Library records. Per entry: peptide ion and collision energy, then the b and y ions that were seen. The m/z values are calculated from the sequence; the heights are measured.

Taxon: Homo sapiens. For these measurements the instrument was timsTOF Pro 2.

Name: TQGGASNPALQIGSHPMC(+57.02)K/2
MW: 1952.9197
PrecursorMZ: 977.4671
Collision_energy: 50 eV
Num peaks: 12
415.194 584 b5
535.237 999 y4
616.269 741 b7
759.328 489 y6
784.358 415 b9
816.349 911 y7
1025.501 299 b11
1057.492 537 y9
1138.585 605 b12
1170.576 245 y10
1241.613 353 y11
1338.666 598 y12

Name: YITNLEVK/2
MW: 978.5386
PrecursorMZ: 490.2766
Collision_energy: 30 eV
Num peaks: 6
375.224 310 y3
488.308 94 y4
492.245 284 b4
602.351 185 y5
703.398 999 y6
816.483 322 y7

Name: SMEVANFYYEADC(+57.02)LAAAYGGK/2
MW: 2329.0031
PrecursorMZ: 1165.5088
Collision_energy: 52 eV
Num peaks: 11
348.122 823 b3
424.219 770 y4
495.256 930 y5
518.228 999 b5
566.293 381 y6
637.330 526 y7
779.339 785 b7
1025.472 709 y10
1096.509 427 y11
1225.552 633 y12
1388.615 389 y13

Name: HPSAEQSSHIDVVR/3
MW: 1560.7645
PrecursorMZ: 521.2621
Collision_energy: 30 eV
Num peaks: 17
235.119 311 b2
322.151 386 b3
373.256 462 y3
413.233 617 y7^2+
488.283 631 y4
520.778 648 y9^2+
522.231 409 b5
585.299 999 y10^2+
595.265 657 b11^2+
601.367 679 y5
664.334 581 y12^2+
738.426 275 y6
824.353 466 b8
825.458 400 y7
912.490 449 y8
1040.548 195 y9
1327.660 329 y12

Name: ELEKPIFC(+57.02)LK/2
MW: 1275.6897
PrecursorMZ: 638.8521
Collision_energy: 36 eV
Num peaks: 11
260.197 242 y2
420.228 378 y3
500.271 155 b4
567.296 264 y4
597.324 187 b5
710.408 170 b6
777.433 999 y6
857.477 116 b7
905.528 189 y7
1017.507 119 b8
1034.570 240 y8

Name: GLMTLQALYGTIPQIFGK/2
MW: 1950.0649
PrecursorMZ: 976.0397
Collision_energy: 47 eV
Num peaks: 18
351.203 609 y3
403.201 323 b4
516.285 266 b5
592.345 216 y5
644.344 403 b6
689.398 583 y6
715.381 289 b7
802.482 235 y7
828.465 999 b8
903.530 292 y8
960.551 254 y9
991.528 178 b9
1123.615 431 y10
1149.597 352 b11
1236.699 203 y11
1262.681 111 b12
1307.736 89 y12
1435.794 70 y13

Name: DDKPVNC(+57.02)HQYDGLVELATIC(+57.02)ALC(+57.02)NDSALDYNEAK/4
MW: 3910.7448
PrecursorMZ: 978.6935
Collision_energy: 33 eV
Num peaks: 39
347.193 250 y3
456.209 293 b4
461.235 445 y4
462.227 394 y8^2+
555.277 367 b5
620.278 464 y11^2+
624.299 332 y5
629.269 480 b10^2+
686.783 347 b11^2+
700.293 831 y12^2+
739.326 652 y6
756.835 503 y13^2+
771.836 511 b13^2+
792.354 460 y14^2+
821.370 999 b14^2+
829.351 168 b7
852.410 562 y7
872.369 172 y15^2+
885.891 503 b15^2+
923.447 554 y8
942.433 597 b16^2+
977.952 804 b17^2+
979.435 531 y17^2+
1010.479 222 y9
1014.954 316 y18^2+
1028.476 98 b18^2+
1071.496 332 y19^2+
1085.018 261 b19^2+
1125.506 433 y10
1165.033 480 b20^2+
1200.552 425 b21^2+
1239.549 215 y11
1257.094 234 b22^2+
1328.117 300 y24^2+
1337.109 238 b23^2+
1399.579 324 y12
1512.663 293 y13
1583.701 219 y14
1641.733 148 b14

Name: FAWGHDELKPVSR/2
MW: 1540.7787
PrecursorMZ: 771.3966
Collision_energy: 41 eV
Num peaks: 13
262.151 779 y2
405.192 603 b3
458.272 999 y4
462.214 811 b4
586.367 616 y5
599.273 999 b5
699.451 578 y6
828.494 661 y7
843.342 571 b7
943.521 305 y8
1080.580 915 y9
1137.601 739 y10
1367.674 292 b12

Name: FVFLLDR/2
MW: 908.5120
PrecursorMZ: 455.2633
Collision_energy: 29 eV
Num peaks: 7
247.144 114 b2
394.213 287 b3
403.230 448 y3
507.297 264 b4
516.314 826 y4
663.382 999 y5
762.451 168 y6

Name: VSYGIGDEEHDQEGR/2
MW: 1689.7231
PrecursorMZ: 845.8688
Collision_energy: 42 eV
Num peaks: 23
350.171 230 b3
361.183 604 y3
407.193 208 b4
489.242 559 y4
520.277 538 b5
577.298 156 b6
604.269 429 y5
692.325 286 b7
741.327 677 y6
821.368 166 b8
870.370 275 y7
950.410 157 b9
999.413 310 y8
1087.469 215 b10
1114.440 228 y9
1171.461 999 y10
1202.496 110 b11
1284.545 228 y11
1330.555 152 b12
1341.567 139 y12
1459.597 76 b13
1504.630 71 y13
1591.662 81 y14

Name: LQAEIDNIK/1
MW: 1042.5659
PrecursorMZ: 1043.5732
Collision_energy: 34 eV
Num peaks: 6
374.240 999 y3
489.267 483 y4
555.314 898 b5
784.384 889 b7
802.430 982 y7
897.468 999 b8

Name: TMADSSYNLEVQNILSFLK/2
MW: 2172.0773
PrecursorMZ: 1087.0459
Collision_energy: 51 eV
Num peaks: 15
304.133 568 b3
407.265 472 y3
419.159 322 b4
494.297 999 y4
506.192 100 b5
607.381 435 y5
720.465 757 y6
756.287 263 b7
834.508 485 y7
870.330 272 b8
962.567 744 y8
983.414 343 b9
1061.635 201 y9
1190.678 585 y10
1303.762 527 y11

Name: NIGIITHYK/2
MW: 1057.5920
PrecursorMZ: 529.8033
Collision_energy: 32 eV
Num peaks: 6
447.235 925 y3
548.283 423 y4
661.367 358 y5
749.430 559 b7
774.451 456 y6
831.472 999 y7

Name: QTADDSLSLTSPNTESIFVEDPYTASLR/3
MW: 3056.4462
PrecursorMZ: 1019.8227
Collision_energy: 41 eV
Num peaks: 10
288.203 573 y2
618.237 999 b6
731.321 521 b7
807.436 448 y7
922.463 610 y8
1032.484 411 b10
1051.505 668 y9
1119.516 353 b11
1150.574 463 y10
1297.642 389 y11